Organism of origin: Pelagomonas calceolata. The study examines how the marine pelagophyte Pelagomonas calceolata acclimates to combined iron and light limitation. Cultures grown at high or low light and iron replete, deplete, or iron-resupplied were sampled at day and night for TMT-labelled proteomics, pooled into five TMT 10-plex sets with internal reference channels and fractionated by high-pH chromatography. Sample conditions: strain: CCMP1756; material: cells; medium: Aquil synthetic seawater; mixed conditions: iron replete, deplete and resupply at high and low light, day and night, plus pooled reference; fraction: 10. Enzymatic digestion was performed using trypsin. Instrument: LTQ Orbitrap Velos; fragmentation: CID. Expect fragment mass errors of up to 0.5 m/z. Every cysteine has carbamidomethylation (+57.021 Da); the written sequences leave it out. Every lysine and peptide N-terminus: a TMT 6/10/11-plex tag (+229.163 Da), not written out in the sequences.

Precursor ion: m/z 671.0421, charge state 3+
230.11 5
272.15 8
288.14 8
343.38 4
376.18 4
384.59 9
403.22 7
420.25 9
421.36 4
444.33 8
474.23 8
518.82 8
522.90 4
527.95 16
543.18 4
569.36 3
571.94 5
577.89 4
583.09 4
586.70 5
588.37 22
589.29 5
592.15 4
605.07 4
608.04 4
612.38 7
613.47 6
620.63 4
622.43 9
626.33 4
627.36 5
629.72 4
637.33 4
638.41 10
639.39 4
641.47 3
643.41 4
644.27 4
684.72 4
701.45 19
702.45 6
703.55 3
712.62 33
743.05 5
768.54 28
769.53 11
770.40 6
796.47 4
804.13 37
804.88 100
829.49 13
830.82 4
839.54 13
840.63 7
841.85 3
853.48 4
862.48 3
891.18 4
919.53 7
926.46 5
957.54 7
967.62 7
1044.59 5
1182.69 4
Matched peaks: y2 = 288.14, y3 = 403.22, y4 = 474.23, y5 = 588.37, y6 = 701.45, y7 = 829.49, y8 = 957.54, y9 = 1044.59, y9++ = 522.90, y11++ = 622.43, b1 = 343.38, b2 = 444.33, b4 = 612.38, b6 = 768.54, b7 = 839.54, b7++ = 420.25, b8 = 967.62, b9++ = 527.95, b10 = 1182.69, b12++ = 712.62, b14++ = 804.88, b15++ = 862.48, a5 = 641.47, y5 M+1 = 589.29, y6 M+1 = 702.45, b7 M+1 = 840.63
Ranking:
1. LTPAGVAQSQQLNADLR - very strong, 99%
PTMs: only the fixed ones
Calculated mass: 2010.1061 Da
Bond coverage: 13 of 16
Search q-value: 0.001
Protein match: Phosphoglycerate mutase (PCAL00307_LOCUS18904, A0A7S4A4J7)
Taxon: Pelagomonas calceolata
Observed mass: 2010.104 Da